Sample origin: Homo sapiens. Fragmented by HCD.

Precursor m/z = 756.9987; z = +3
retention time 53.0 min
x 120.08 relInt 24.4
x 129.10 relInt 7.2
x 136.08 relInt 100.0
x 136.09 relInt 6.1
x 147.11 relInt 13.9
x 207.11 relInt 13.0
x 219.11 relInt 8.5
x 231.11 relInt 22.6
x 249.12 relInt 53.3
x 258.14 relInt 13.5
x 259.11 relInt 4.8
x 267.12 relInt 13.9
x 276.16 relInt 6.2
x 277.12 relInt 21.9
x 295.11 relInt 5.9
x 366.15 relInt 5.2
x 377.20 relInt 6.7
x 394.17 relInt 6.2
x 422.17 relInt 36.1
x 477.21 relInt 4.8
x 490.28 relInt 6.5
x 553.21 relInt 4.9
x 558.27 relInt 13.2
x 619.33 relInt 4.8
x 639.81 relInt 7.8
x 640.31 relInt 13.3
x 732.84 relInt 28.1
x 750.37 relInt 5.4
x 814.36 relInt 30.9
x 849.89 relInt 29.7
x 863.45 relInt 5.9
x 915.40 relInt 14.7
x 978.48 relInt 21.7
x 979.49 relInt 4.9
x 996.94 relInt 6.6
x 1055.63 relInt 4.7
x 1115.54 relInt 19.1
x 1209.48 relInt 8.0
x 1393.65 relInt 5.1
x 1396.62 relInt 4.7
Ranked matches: {"EFYMAYADYHDLMEITEK": "high, 99%"}
Mods: none
Chemical formula: C103H145N21O33S2
Calculated mass: 2267.9755 Da
Error: -0.5 ppm
Share of listed intensity explained: 84%
Protein match: Lysine--tRNA ligase (KARS1, Q15046)
Residues: 339-356
Organism: Homo sapiens
Neutral mass: 2267.974 Da
Order taken from the database: E1-F2
Peak annotations:
x 120.08 relInt 24.4 assignment immonium F
x 129.10 relInt 7.2 assignment y1-18
x 136.08 relInt 100.0 assignment immonium Y
x 136.09 relInt 6.1 assignment ?
x 147.11 relInt 13.9 assignment y1
x 207.11 relInt 13.0 assignment ?
x 219.11 relInt 8.5 assignment ?
x 231.11 relInt 22.6 assignment ?
x 249.12 relInt 53.3 assignment a2
x 258.14 relInt 13.5 assignment y2-18
x 259.11 relInt 4.8 assignment b2-18
x 267.12 relInt 13.9 assignment YM-28 internal
x 276.16 relInt 6.2 assignment y2
x 277.12 relInt 21.9 assignment b2
x 295.11 relInt 5.9 assignment YM internal
x 366.15 relInt 5.2 assignment YMA internal
x 377.20 relInt 6.7 assignment y3
x 394.17 relInt 6.2 assignment ?
x 422.17 relInt 36.1 assignment b3-18
x 477.21 relInt 4.8 assignment ?
x 490.28 relInt 6.5 assignment y4
x 553.21 relInt 4.9 assignment b4-18
x 558.27 relInt 13.2 assignment y9^2+
x 619.33 relInt 4.8 assignment y5
x 639.81 relInt 7.8 assignment y10^2+
x 640.31 relInt 13.3 assignment ?
x 732.84 relInt 28.1 assignment y12^2+
x 750.37 relInt 5.4 assignment y6
x 814.36 relInt 30.9 assignment y13^2+
x 849.89 relInt 29.7 assignment y14^2+
x 863.45 relInt 5.9 assignment y7
x 915.40 relInt 14.7 assignment y15^2+
x 978.48 relInt 21.7 assignment y8
x 979.49 relInt 4.9 assignment ?
x 996.94 relInt 6.6 assignment y16^2+
x 1055.63 relInt 4.7 assignment ?
x 1115.54 relInt 19.1 assignment y9
x 1209.48 relInt 8.0 assignment ?
x 1393.65 relInt 5.1 assignment y11
x 1396.62 relInt 4.7 assignment ?